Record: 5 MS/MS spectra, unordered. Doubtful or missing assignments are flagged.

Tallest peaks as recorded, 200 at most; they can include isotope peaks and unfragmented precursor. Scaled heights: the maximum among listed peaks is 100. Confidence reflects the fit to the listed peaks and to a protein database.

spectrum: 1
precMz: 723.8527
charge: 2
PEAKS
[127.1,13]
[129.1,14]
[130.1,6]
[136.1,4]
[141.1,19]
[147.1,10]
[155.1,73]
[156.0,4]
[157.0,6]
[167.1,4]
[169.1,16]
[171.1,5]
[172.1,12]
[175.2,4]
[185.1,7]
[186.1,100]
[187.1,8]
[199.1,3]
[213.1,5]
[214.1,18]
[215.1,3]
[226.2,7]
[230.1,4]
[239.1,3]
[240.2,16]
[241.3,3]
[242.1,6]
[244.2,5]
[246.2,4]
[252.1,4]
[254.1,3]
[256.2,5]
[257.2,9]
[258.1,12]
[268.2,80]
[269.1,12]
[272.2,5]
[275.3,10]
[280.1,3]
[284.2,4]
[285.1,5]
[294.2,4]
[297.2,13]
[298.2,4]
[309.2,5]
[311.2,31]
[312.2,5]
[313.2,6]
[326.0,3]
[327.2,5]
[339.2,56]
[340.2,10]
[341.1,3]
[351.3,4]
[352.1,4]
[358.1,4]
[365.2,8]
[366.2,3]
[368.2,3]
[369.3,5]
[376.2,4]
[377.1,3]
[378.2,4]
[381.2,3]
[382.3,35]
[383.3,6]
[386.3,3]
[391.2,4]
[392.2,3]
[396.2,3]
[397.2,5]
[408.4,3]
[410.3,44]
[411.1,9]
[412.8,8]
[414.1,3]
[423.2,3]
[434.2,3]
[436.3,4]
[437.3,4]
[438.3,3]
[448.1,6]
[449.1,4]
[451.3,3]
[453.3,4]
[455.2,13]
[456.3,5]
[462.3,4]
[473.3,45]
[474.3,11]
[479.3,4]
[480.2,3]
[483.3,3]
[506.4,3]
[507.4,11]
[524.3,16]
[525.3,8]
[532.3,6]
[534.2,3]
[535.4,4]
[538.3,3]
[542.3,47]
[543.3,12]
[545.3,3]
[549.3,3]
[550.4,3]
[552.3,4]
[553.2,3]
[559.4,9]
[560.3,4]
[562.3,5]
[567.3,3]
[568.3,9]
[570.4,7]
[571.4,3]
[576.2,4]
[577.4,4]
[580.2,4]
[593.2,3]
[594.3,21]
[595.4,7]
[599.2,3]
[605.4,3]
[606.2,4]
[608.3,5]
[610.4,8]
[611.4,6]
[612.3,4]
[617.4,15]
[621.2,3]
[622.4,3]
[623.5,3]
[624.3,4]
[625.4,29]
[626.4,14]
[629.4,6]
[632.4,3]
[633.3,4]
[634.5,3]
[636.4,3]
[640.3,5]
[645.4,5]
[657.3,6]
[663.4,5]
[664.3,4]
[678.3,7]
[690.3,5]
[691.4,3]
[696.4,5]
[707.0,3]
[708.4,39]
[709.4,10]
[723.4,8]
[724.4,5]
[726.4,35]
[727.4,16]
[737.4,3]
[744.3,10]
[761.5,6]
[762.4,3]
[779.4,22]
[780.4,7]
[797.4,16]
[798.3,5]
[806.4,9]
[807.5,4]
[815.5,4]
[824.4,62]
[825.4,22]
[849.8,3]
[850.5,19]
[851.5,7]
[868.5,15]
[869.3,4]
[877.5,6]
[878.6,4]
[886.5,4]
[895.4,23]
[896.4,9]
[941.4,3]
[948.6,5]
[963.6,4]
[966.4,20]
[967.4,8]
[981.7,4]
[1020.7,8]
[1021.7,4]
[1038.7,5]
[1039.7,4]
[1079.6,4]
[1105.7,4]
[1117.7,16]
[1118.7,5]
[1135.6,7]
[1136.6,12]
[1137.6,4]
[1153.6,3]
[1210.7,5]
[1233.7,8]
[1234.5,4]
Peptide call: NVPGLAAPSS[Phospho]PTQK
Probability: 95%
Lower-ranked matches: none found
PTMs: phosphorylation on S10; Formula: C59H100N17O23P; Theoretical neutral mass: 1445.6916 Da; From protein: Serine/threonine-protein phosphatase 6 regulatory subunit 2 (Ppp6r2, Q8R3Q2); Measured neutral mass: 1445.691 Da
Ion assignments: [(129.1, "y1-H2O"), (147.1, "y1"), (186.1, "a2"), (214.1, "b2"), (257.2, "y2-H2O"), (258.1, "y2-NH3"), (275.3, "y2"), (294.2, "b3-NH3"), (311.2, "b3"), (368.2, "b4"), (376.2, "y3"), (412.8, "y7++"), (453.3, "a5"), (455.2, "y4-H2O"), (473.3, "y4"), (474.3, "y4 13C"), (524.3, "a6"), (535.4, "b6-NH3"), (542.3, "y5-H3PO4"), (543.3, "y5-H3PO4 13C"), (552.3, "b6"), (605.4, "b7-H2O"), (617.4, "y12++"), (629.4, "y6-H3PO4"), (640.3, "y5"), (726.4, "y7-H3PO4"), (797.4, "y8-H3PO4"), (798.3, "y8-H3PO4 13C"), (806.4, "y7-H2O"), (824.4, "y7"), (825.4, "y7 13C"), (868.5, "y9-H3PO4"), (869.3, "y9-H3PO4 13C"), (895.4, "y8"), (896.4, "y8 13C"), (966.4, "y9"), (967.4, "y9 13C"), (1038.7, "y11-H3PO4"), (1039.7, "y11-H3PO4 13C"), (1079.6, "y10"), (1135.6, "y12-H3PO4"), (1136.6, "y11"), (1137.6, "y11 13C"), (1233.7, "y12"), (1234.5, "y12 13C")]

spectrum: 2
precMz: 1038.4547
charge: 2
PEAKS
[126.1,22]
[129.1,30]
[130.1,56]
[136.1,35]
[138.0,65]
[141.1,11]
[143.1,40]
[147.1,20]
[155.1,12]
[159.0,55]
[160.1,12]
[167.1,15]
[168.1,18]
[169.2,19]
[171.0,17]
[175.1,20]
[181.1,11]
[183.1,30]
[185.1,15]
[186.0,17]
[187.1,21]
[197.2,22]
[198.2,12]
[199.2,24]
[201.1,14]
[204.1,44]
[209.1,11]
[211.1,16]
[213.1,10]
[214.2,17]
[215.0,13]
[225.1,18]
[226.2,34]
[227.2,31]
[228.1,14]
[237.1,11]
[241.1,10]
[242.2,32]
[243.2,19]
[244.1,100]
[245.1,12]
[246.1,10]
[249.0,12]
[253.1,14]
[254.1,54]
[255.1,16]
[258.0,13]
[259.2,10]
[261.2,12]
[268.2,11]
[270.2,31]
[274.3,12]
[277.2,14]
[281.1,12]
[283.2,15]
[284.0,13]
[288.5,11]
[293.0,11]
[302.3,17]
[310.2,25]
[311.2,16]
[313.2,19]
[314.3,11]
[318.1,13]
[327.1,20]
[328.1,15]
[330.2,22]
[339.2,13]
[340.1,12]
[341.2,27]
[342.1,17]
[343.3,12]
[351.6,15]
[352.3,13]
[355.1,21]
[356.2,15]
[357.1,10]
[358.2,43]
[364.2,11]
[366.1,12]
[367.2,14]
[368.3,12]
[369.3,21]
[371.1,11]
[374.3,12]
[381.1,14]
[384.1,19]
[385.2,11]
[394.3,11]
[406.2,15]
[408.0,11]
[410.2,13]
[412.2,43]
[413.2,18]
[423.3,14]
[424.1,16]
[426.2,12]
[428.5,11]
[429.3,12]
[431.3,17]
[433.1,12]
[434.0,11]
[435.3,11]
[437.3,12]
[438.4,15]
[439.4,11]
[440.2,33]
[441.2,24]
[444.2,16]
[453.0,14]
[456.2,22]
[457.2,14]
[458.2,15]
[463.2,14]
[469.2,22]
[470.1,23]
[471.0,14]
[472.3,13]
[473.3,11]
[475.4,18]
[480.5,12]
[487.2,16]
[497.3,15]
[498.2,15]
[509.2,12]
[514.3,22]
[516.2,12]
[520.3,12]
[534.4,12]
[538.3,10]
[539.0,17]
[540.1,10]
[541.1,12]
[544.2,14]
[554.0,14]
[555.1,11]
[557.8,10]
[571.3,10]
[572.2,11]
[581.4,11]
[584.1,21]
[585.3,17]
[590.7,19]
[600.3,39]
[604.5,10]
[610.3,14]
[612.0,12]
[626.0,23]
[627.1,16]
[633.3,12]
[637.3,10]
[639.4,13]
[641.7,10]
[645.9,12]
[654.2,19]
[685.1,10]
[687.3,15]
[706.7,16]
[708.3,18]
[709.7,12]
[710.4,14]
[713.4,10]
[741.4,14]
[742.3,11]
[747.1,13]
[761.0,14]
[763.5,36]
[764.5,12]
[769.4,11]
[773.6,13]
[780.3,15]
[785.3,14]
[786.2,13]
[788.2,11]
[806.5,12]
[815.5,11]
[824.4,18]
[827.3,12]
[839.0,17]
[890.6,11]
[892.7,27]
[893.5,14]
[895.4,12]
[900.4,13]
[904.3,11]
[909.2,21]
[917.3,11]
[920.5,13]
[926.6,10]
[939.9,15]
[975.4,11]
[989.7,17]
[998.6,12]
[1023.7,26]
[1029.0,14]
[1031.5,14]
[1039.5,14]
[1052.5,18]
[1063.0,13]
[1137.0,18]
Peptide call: GITWGEDT[Phospho]LMEYLENPK
Probability: 90%
Lower-ranked matches: GIT[Phospho]WGEDTLMEYLENPK (10%)
PTMs: phosphorylation on T8; Formula: C89H135N20O33PS; Theoretical neutral mass: 2074.8959 Da; From protein: Cytochrome c, somatic (Cycs, P62897); Measured neutral mass: 2074.895 Da
Ion assignments, taking the likeliest candidate: [(136.1, "Y immonium"), (143.1, "a2"), (147.1, "y1"), (159.0, "W immonium"), (171.0, "b2"), (226.2, "y2-H2O"), (244.1, "y2 or a3"), (254.1, "b3-H2O"), (358.2, "y3"), (440.2, "b4-H2O"), (458.2, "b4"), (487.2, "y4 or a5"), (497.3, "b5-H2O"), (600.3, "y5"), (741.4, "b7-H2O"), (763.5, "y6"), (764.5, "y6 13C"), (1023.7, "y8")]

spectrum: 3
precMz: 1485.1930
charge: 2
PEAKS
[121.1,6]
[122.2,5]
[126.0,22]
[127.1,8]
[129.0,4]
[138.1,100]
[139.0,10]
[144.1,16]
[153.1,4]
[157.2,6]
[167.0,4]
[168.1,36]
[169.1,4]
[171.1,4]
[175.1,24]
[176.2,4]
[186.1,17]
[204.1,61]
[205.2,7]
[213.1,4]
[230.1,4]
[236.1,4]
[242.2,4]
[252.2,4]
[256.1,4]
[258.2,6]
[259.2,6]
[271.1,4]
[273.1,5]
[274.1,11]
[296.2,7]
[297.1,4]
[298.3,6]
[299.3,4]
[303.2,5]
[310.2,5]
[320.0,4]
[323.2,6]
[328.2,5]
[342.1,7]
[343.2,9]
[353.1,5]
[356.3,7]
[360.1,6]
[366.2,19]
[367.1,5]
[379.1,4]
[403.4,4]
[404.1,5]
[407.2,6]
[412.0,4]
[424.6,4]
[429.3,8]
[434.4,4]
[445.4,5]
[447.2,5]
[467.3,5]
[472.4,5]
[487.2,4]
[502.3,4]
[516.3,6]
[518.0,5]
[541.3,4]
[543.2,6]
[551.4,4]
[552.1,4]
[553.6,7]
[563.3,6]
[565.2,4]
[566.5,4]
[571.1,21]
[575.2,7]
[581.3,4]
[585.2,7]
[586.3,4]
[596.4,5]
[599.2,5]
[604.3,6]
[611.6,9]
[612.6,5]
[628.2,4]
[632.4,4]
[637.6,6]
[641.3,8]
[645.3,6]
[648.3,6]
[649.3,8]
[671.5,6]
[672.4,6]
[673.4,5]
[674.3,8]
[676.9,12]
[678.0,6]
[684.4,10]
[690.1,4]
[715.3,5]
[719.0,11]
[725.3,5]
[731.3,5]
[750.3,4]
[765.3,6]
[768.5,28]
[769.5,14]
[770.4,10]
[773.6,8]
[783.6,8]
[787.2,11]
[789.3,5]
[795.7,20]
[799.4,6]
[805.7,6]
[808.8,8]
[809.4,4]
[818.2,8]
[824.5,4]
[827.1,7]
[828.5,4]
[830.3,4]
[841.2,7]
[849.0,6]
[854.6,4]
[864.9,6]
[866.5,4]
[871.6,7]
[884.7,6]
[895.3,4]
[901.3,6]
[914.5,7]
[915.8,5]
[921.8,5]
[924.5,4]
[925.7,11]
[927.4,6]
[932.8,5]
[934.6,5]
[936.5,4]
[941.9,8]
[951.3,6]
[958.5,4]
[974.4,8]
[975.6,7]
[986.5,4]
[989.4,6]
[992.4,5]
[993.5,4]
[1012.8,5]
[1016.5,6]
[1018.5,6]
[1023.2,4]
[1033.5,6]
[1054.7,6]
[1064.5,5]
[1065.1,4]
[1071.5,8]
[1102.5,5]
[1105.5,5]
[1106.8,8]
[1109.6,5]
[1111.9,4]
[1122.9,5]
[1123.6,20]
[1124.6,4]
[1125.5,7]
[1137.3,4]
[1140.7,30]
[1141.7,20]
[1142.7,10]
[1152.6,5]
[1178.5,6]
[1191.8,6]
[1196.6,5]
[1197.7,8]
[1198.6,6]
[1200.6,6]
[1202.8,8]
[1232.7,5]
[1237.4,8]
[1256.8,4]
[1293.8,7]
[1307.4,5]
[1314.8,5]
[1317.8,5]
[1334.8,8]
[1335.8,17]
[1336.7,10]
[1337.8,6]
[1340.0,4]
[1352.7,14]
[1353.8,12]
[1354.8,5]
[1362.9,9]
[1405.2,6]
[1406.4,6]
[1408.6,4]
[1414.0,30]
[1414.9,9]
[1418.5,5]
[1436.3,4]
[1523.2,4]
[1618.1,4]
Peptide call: no reliable match
Measured neutral mass: 2968.371 Da

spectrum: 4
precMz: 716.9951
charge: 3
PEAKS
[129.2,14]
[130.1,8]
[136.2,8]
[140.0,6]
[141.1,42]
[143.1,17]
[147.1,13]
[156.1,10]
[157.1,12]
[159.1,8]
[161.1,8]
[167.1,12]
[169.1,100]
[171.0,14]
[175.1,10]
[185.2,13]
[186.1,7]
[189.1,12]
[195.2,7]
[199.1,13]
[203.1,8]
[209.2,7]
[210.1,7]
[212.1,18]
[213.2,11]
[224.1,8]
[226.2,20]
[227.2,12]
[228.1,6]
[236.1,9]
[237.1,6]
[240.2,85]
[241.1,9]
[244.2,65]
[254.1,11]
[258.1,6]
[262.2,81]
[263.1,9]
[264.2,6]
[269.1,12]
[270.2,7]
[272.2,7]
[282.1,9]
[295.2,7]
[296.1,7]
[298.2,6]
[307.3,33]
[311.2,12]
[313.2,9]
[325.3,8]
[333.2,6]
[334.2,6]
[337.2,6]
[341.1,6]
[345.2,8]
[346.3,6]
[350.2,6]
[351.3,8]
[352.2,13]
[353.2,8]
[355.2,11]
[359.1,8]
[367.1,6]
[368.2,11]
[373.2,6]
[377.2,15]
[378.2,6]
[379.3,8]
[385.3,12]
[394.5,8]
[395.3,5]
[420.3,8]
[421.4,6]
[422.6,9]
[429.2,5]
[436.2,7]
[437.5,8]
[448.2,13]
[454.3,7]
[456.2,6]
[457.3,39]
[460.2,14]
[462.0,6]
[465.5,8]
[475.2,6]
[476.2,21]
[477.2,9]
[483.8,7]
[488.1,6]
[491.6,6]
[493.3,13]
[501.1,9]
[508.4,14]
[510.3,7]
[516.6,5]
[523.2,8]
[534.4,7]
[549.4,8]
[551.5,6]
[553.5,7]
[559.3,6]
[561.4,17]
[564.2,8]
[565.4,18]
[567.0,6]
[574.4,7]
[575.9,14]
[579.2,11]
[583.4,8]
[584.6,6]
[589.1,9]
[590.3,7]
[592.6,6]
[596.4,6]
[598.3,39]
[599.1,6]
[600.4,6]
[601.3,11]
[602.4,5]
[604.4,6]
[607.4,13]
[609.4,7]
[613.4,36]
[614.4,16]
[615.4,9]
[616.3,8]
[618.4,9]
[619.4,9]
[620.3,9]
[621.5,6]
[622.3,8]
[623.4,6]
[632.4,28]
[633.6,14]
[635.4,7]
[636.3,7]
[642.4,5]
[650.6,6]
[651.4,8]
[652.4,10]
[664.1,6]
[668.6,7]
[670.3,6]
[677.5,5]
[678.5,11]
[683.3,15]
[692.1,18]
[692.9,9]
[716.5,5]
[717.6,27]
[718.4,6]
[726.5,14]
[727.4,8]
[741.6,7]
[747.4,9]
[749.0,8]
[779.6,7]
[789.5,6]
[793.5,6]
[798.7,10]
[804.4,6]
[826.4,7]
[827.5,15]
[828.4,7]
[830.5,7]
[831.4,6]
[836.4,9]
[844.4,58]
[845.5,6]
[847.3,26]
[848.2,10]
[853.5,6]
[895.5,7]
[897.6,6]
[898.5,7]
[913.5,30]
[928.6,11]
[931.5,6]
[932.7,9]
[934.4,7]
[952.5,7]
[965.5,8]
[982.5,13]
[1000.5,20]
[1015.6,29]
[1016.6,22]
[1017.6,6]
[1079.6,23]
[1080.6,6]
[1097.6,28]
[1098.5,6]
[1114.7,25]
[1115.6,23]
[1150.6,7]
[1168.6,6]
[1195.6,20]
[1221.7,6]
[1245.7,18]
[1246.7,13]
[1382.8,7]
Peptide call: STST[Phospho]PNVHMVSTTLHVDSR
Probability: 55%
Lower-ranked matches: STS[Phospho]TPNVHMVSTTLHVDSR (20%); ST[Phospho]STPNVHMVSTTLHVDSR (20%)
From protein: RAF proto-oncogene serine/threonine-protein kinase (Raf1, Q99N57); Measured neutral mass: 2147.963 Da
Ion assignments, taking the likeliest candidate: [(157.1, "y1-H2O"), (161.1, "a2"), (171.0, "b2-H2O"), (175.1, "y1"), (189.1, "b2"), (244.2, "y2-H2O"), (262.2, "y2"), (307.3, "y5++"), (377.2, "y3"), (457.3, "b4"), (476.2, "y4"), (477.2, "y4 13C"), (508.4, "y9++"), (613.4, "y5"), (614.4, "y5 13C"), (692.1, "y12++"), (726.5, "y6"), (727.4, "y6 13C"), (798.7, "y14++"), (827.5, "y7"), (828.4, "y7 13C"), (847.3, "y15++"), (895.5, "b17-H3PO4++"), (928.6, "y8"), (1015.6, "y9"), (1016.6, "y9 13C"), (1114.7, "y10"), (1221.7, "b11"), (1245.7, "y11"), (1246.7, "y11 13C"), (1382.8, "y12")]

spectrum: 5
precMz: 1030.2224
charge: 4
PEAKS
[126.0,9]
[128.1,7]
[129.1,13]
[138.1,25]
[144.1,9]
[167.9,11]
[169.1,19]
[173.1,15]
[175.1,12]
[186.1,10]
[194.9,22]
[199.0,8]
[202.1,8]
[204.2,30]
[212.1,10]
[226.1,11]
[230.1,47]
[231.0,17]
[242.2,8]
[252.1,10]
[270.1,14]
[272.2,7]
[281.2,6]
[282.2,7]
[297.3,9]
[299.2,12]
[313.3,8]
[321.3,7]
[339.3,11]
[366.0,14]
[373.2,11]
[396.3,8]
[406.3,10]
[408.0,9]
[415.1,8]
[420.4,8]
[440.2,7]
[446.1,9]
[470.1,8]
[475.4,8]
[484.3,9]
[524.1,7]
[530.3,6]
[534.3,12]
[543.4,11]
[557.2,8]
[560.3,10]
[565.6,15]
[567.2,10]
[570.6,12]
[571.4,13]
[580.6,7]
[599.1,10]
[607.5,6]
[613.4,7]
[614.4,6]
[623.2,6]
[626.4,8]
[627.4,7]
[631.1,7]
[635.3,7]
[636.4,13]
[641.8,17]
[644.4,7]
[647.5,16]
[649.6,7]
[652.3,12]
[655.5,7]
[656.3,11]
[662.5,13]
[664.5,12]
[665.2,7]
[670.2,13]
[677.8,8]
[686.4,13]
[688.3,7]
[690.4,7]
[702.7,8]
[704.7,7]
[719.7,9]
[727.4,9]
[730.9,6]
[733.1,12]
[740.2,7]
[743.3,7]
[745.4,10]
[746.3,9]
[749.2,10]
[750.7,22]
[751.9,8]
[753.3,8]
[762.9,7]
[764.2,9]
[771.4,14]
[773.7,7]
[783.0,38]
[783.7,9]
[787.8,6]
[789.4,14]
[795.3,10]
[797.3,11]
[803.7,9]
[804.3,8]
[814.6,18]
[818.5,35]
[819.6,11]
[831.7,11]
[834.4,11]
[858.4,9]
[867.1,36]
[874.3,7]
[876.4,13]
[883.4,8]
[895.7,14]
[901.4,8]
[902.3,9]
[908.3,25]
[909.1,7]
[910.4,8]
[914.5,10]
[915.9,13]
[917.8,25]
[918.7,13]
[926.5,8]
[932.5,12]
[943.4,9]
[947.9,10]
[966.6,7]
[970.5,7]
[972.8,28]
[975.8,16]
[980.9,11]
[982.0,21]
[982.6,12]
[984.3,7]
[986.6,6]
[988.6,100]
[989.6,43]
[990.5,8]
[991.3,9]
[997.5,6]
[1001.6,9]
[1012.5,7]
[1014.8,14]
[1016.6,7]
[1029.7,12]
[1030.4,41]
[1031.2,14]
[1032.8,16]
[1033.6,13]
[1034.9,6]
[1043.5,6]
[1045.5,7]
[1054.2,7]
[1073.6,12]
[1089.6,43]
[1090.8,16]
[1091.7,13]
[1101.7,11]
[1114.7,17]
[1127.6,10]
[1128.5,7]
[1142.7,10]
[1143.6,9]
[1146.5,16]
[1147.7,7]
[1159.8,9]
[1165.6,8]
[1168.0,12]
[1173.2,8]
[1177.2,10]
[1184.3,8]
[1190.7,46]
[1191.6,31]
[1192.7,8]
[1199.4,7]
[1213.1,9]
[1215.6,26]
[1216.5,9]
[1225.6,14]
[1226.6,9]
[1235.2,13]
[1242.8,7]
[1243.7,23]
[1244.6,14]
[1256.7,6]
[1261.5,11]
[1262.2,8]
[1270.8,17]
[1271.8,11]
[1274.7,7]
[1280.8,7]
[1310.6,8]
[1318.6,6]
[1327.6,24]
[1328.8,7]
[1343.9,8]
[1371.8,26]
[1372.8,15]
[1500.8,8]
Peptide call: TQSEESRPQSLQQPATSTTETPAS[Phospho]PAHTTPQTQNTSGR
Probability: 85%
Lower-ranked matches: TQSEESRPQSLQQPATSTTET[Phospho]PASPAHTTPQTQNTSGR (10%)
PTMs: phosphorylation on S24; Formula: C163H266N53O70P; Theoretical neutral mass: 4116.8622 Da; From protein: Cyclic AMP-dependent transcription factor ATF-2 (Atf2, P16951); Measured neutral mass: 4116.860 Da
Ion assignments, taking the likeliest candidate: [(175.1, "y1"), (230.1, "b2"), (299.2, "b3-H2O"), (420.4, "y4"), (534.3, "y5"), (686.4, "b12++"), (745.4, "y7-H2O"), (783.0, "y15-H3PO4++"), (818.5, "b7"), (819.6, "b7 13C"), (867.1, "y17-H3PO4++"), (988.6, "y9"), (989.6, "y9 13C"), (1043.5, "b9"), (1089.6, "y10"), (1090.8, "y10 13C"), (1190.7, "y11"), (1191.6, "y11 13C"), (1225.6, "b11-H2O"), (1243.7, "b11"), (1244.6, "b11 13C"), (1327.6, "y12"), (1328.8, "y12 13C"), (1371.8, "b12"), (1372.8, "b12 13C")]

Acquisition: Biological source: Mus musculus. Recorded on Orbitrap Fusion Lumos. The fragment scans are low resolution (about ±0.5 m/z).